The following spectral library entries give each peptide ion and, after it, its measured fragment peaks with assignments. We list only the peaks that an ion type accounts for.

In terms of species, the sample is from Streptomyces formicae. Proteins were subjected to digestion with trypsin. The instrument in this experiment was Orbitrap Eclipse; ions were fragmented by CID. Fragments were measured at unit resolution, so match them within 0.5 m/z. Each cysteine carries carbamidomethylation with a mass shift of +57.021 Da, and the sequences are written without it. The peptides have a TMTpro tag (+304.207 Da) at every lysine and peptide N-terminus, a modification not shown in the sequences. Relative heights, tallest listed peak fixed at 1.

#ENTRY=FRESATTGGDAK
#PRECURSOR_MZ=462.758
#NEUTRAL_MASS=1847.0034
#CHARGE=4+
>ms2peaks
261.7|0.18 [y2^2]  451.3|1.00 [y1]  498.7|0.09 [b6^2]  522.3|0.06 [y2]  523.4|0.02 [y2+i]
549.3|0.16 [b7^2]  577.8|0.16 [b8^2]  606.2|0.10 [b9^2]  655.0|0.09 [b10-H2O^2]  663.8|0.90 [b10^2]
698.8|0.11 [y11^2]
Reliability: 99%